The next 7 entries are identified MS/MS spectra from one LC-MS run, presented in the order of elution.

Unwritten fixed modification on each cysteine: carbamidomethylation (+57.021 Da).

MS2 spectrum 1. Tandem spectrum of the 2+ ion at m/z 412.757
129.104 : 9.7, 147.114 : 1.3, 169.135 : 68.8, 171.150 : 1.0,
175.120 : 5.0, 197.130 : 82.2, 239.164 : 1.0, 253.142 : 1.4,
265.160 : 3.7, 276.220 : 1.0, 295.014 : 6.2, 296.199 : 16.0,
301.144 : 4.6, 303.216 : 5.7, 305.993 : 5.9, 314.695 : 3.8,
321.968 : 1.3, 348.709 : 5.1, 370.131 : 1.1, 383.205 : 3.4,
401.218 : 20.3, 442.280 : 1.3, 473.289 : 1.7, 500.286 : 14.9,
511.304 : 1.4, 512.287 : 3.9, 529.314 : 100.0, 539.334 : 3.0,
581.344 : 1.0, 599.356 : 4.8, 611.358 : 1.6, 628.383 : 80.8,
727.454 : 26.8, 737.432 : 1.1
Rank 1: PVVPERK
Estimated probability: 98%
Not ruled out: n/a
Share of listed intensity explained: 83% | Bonds covered: 5 of 6 | Species: Homo sapiens | Observed mass: 823.499 Da
Annotated peaks: y1 +K at 147.114 | y2 +R at 303.216 | y4 +PE at 529.314 | y4++ at 265.160 | y5 +V at 628.383 | y5++ at 314.695 | y6 +V at 727.454 | b2 +PV at 197.130 | b3 +V at 296.199 | y1-H2O at 129.104 | y4-H2O at 511.304 | y4-NH3 at 512.287 | y5-NH3 at 611.358 | a2 at 169.135 | internal-PER at 383.205

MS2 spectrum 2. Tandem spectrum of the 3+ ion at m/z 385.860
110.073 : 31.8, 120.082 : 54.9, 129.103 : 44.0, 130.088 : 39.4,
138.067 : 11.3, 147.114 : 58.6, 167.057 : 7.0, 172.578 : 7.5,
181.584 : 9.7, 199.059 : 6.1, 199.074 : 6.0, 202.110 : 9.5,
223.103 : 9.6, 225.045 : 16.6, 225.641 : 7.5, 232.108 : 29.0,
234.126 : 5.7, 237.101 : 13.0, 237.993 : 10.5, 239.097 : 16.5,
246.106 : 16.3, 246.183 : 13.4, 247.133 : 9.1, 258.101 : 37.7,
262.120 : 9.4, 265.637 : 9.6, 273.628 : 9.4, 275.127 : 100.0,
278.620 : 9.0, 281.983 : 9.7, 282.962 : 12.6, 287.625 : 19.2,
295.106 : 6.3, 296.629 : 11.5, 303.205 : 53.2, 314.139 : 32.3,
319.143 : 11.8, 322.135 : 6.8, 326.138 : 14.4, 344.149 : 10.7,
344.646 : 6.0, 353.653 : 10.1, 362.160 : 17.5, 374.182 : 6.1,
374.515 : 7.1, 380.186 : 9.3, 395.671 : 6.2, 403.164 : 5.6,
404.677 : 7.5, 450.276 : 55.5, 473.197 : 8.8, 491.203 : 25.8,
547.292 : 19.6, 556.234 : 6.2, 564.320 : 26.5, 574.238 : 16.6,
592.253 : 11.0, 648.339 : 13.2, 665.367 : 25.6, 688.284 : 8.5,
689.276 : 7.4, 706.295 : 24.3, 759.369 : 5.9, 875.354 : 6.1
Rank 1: HHSETNFGVK
Estimated probability: 99%
Not ruled out: n/a
Share of listed intensity explained: 73% | Bonds covered: 8 of 9 | Species: Homo sapiens | Observed mass: 1154.558 Da
Annotated peaks: y1 +K at 147.114 | y2 +V at 246.183 | y3 +G at 303.205 | y4 +F at 450.276 | y4++ at 225.641 | y5 +N at 564.320 | y6 +T at 665.367 | b2 +HH at 275.127 | b2++ at 138.067 | b3 +S at 362.160 | b3++ at 181.584 | b4 +E at 491.203 | b4++ at 246.106 | b5 +T at 592.253 | b5++ at 296.629 | b6 +N at 706.295 | b6++ at 353.653 | y1-H2O at 129.103 | y1-NH3 at 130.088 | y5-NH3 at 547.292 | y6-NH3 at 648.339 | b3-H2O at 344.149 | b3-H2O++ at 172.578 | b4-H2O at 473.197 | b4-H2O++ at 237.101 | b5-H2O at 574.238 | b5-H2O++ at 287.625 | b6-H2O at 688.284 | b6-NH3 at 689.276 | b6-H2O++ at 344.646 | a2 at 247.133 | precursor-NH3+++ at 380.186 | internal-NF-CO at 234.126 | internal-NF at 262.120 | internal-NFG at 319.143 | H immonium at 110.073 | F immonium at 120.082

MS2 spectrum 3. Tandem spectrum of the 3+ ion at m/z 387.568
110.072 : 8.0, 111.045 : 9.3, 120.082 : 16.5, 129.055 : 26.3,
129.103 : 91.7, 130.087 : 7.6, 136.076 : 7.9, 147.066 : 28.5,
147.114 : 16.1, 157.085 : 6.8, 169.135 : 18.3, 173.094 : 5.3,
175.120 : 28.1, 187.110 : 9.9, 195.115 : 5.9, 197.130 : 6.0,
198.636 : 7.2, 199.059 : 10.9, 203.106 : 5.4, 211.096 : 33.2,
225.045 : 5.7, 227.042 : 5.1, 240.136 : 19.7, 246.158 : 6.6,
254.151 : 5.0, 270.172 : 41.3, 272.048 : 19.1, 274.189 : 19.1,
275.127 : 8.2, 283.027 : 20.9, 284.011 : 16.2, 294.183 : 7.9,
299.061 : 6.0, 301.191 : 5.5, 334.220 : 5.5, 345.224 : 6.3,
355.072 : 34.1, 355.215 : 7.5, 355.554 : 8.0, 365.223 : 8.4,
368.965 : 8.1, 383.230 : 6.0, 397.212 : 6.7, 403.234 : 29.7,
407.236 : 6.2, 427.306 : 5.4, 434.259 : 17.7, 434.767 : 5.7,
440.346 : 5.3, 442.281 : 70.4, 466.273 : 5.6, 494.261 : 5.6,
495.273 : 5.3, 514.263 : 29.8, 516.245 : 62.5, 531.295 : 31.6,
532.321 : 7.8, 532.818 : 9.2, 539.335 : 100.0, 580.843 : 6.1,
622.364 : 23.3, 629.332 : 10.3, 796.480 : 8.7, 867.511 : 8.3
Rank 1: PPVAEKPPVAR
Estimated probability: 99%
Not ruled out: n/a
Share of listed intensity explained: 35% | Bonds covered: 10 of 10 | Species: Homo sapiens | Observed mass: 1159.682 Da
Annotated peaks: y1 +R at 175.120 | y2 +A at 246.158 | y3 +V at 345.224 | y4 +P at 442.281 | y5 +P at 539.335 | y5++ at 270.172 | y6++ +K at 334.220 | y7 +E at 796.480 | y8 +A at 867.511 | y8++ at 434.259 | y10++ +PV at 532.321 | y10+++ at 355.215 | b2 +PP at 195.115 | b3 +V at 294.183 | b4 +A at 365.223 | b5 +E at 494.261 | b6 +K at 622.364 | a5 at 466.273 | internal-PVAE at 397.212 | y10++ isotope at 532.818

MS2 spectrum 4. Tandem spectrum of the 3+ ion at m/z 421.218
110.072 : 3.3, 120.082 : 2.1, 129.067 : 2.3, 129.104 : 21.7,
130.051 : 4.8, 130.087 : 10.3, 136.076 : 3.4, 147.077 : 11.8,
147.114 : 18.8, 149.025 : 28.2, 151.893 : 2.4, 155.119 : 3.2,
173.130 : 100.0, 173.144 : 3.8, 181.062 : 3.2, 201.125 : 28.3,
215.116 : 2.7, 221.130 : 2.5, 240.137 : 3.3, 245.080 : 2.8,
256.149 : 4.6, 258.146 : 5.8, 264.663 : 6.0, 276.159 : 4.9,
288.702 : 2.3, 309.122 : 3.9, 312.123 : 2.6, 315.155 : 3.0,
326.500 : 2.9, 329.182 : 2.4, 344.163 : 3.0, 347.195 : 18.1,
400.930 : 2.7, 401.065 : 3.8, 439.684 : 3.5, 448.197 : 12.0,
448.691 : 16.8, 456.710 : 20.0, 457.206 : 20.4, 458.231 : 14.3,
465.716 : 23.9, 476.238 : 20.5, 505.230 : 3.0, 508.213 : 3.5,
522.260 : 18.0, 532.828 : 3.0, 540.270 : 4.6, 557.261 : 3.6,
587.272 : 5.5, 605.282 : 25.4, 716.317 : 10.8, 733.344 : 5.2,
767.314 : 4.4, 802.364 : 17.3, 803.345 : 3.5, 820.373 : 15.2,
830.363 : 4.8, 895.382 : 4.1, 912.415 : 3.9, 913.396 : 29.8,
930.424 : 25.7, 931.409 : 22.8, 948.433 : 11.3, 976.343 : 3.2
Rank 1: ISLQSQEEAEK
Estimated probability: 99%
Not ruled out: n/a
Share of listed intensity explained: 63% | Bonds covered: 9 of 10 | Species: Homo sapiens | Observed mass: 1260.632 Da
Annotated peaks: y1 +K at 147.114 | y2 +E at 276.159 | y3 +A at 347.195 | y4 +E at 476.238 | y5 +E at 605.282 | y6 +Q at 733.344 | y7 +S at 820.373 | y8 +Q at 948.433 | b2 +IS at 201.125 | y1-H2O at 129.104 | y1-NH3 at 130.087 | y2-H2O at 258.146 | y3-H2O at 329.182 | y4-H2O at 458.231 | y5-H2O at 587.272 | y6-NH3 at 716.317 | y7-H2O at 802.364 | y7-NH3 at 803.345 | y8-H2O at 930.424 | y8-NH3 at 931.409 | y8-H2O++ at 465.716 | y9-H2O++ at 522.260 | a2 at 173.130

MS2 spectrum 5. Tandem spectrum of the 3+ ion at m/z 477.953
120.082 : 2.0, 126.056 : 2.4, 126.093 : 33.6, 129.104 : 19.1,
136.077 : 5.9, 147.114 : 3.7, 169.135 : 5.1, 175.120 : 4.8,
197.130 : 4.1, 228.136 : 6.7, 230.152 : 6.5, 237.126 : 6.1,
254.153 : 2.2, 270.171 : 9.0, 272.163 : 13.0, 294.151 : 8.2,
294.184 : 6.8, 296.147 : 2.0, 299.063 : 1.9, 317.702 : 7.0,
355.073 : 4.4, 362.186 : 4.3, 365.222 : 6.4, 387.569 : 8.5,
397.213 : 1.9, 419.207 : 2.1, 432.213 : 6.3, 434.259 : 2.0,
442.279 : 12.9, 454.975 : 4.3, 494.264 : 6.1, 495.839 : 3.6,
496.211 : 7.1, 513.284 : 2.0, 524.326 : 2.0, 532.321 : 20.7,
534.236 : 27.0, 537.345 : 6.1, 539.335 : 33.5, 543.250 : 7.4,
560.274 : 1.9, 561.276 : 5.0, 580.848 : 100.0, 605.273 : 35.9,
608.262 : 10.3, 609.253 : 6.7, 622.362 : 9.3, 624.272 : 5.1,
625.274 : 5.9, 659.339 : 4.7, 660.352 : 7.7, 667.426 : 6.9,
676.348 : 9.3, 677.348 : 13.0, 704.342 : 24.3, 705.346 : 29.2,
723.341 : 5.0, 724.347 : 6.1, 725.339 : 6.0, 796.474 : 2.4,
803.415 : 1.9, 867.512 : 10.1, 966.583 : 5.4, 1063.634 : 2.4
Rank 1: (ac)-TKPPVAEKPPVAR
Estimated probability: 98%
Not ruled out: n/a
Share of listed intensity explained: 42% | Bonds covered: 9 of 12 | Species: Homo sapiens | Observed mass: 1430.837 Da
Annotated peaks: y1 +R at 175.120 | y4 +PVA at 442.279 | y5 +P at 539.335 | y5++ at 270.171 | y6 +K at 667.426 | y7 +E at 796.474 | y8 +A at 867.512 | y8++ at 434.259 | y9 +V at 966.583 | y10 +P at 1063.634 | y10++ at 532.321 | y11++ +P at 580.848 | y11+++ at 387.569 | b2 +(ac)-TK at 272.163 | b2-H2O at 254.153 | internal-PPV at 294.184 | internal-PPVA at 365.222 | internal-PVAE at 397.213 | internal-PPVAE at 494.264 | internal-PPVAEK at 622.362

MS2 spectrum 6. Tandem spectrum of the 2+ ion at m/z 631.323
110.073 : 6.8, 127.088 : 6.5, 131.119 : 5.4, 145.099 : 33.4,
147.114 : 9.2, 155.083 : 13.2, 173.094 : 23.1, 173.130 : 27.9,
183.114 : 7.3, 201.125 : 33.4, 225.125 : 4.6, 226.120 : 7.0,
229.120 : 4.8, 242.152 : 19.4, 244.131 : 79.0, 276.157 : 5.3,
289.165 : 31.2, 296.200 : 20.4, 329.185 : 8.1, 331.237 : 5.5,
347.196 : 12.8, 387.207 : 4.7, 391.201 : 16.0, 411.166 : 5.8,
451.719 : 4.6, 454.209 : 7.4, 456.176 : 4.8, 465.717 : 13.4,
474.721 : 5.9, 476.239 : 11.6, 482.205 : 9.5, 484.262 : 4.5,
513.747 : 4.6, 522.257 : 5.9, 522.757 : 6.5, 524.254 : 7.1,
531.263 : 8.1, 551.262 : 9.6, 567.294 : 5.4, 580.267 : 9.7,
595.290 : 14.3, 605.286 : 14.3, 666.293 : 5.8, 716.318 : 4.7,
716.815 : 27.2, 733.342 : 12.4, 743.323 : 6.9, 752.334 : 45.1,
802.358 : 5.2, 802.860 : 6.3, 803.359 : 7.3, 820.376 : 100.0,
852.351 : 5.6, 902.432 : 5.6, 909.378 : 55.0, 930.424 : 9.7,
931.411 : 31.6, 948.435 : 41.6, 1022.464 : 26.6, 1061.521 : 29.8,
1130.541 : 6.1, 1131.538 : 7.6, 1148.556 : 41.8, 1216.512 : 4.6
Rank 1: ISLQSQEEAEK
Estimated probability: 99%
Not ruled out: n/a
Share of listed intensity explained: 49% | Bonds covered: 10 of 10 | Species: Homo sapiens | Observed mass: 1260.631 Da
Annotated peaks: y1 +K at 147.114 | y2 +E at 276.157 | y3 +A at 347.196 | y4 +E at 476.239 | y5 +E at 605.286 | y6 +Q at 733.342 | y7 +S at 820.376 | y8 +Q at 948.435 | y8++ at 474.721 | y9 +L at 1061.521 | y9++ at 531.263 | y10 +S at 1148.556 | b2 +IS at 201.125 | y3-H2O at 329.185 | y6-NH3 at 716.318 | y7-H2O at 802.358 | y8-H2O at 930.424 | y8-NH3 at 931.411 | y8-H2O++ at 465.717 | y9-H2O++ at 522.257 | y10-H2O at 1130.541 | b2-H2O at 183.114 | b3-H2O at 296.200 | a2 at 173.130 | internal-LQ at 242.152 | y9-H2O++ isotope at 522.757 | y10-H2O isotope at 1131.538

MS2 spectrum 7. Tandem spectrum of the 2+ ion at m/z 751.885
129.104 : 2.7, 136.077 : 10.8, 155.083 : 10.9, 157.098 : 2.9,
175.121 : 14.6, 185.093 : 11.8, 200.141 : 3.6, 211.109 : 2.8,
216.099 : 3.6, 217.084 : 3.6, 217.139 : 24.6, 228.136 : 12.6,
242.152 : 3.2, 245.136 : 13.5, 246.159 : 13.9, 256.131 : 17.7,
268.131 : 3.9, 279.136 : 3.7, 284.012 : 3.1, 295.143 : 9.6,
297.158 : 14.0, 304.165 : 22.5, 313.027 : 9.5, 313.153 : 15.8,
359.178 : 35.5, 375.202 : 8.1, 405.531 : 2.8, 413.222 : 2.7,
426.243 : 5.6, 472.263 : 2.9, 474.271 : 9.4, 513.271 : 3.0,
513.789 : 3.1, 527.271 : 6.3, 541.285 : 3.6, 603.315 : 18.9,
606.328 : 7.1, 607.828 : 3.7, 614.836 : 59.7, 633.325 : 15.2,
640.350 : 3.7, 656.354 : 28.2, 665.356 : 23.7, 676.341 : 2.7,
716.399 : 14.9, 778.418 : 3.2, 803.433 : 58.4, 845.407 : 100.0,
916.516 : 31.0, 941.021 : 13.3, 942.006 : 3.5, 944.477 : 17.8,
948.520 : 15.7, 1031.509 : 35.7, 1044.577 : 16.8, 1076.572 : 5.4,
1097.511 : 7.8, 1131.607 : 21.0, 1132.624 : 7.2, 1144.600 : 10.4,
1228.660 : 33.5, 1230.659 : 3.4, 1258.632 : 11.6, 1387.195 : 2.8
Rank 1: ATTPSQLSIEVEAR as its M+1 isotope
Estimated probability: 90%
Not ruled out: n/a
Share of listed intensity explained: 49% | Bonds covered: 12 of 13 | Species: Homo sapiens | Observed mass: 1501.755 Da (M+1 peak)
Annotated peaks: y1 +R at 175.121 | y2 +A at 246.159 | y3 +E at 375.202 | y4 +V at 474.271 | y5 +E at 603.315 | y6 +I at 716.399 | y7 +S at 803.433 | y8 +L at 916.516 | y9 +Q at 1044.577 | y10 +S at 1131.607 | y11 +P at 1228.660 | y11++ at 614.836 | y12++ +T at 665.356 | y9-H2O++ at 513.789 | y11-NH3++ at 606.328 | y12-H2O++ at 656.354 | b2-H2O at 155.083 | b3-H2O at 256.131 | internal-PS-CO at 157.098 | internal-PS at 185.093 | internal-SQ at 216.099 | internal-QL at 242.152 | internal-PSQ-H2O at 295.143 | internal-PSQ at 313.153 | internal-PSQLS at 513.271
Further peaks fit a co-eluting peptide: MINLSVPDTIDER (2+, m/z 751.88): b2 at 245.136 | y2 at 304.165 | b3 at 359.178 | b4 at 472.263 | y5 at 633.325 | y7 at 845.407 | y8 at 944.477 | y9 at 1031.509 | y10 at 1144.600 | y11 at 1258.632

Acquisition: The sample material stems from Homo sapiens. Proteins were cut into peptides with trypsin. The peptide ions were fragmented by HCD.